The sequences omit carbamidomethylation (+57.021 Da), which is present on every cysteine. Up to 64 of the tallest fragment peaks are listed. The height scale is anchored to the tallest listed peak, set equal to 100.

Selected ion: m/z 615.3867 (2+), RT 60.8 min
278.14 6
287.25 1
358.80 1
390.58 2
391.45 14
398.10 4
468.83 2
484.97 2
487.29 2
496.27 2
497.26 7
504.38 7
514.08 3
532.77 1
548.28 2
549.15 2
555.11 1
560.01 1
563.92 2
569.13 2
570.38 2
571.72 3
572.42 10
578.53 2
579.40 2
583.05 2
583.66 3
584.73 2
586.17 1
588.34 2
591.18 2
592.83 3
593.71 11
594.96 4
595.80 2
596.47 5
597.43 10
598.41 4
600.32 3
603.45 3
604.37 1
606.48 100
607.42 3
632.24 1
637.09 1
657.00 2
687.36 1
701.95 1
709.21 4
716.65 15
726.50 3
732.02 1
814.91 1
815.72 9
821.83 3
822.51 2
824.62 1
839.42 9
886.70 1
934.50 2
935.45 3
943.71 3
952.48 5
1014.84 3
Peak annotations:
278.14	y2+ +PR[Label:13C(6)]
391.45	y3+ +L
504.38	y4+ +I
716.65	y6+ +VI
815.72	y7+ +V
943.71	y9+ +GA
1014.84	y10+ +A
726.50	b8+
839.42	b9+ +I
952.48	b10+ +L
398.10	b5-NH3+
497.26	b6-NH3+
596.47	b7-NH3+
822.51	b9-NH3+
934.50	b10-H2O+
606.48	p-H2O++
Proposed peptides:
1. QSAGAVVIILPR[Label:13C(6)]: firm
PTMs: a heavy SILAC label on R12
Formula: C49[13C]6H98N16O15
Intensity explained: 62%
Bond coverage: 7 of 11
From protein: BOS complex subunit NCLN (Ncln, Q8VCM8)
Residues: 103-114
Protein's organism: Mus musculus
Observed mass: 1228.759 Da

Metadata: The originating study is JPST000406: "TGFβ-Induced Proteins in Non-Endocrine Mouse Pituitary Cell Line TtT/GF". In terms of species, the sample is from Mus musculus. Recorded for this sample: strain: TtT/GF; material: cultured cells; silac mix: vehicle (light) and SB431542 TGFβ receptor I inhibitor (heavy); fraction: fraction 18. The digest was prepared with trypsin. These spectra were measured on LTQ Orbitrap. Fragments were measured at unit resolution, so match them within 0.5 m/z.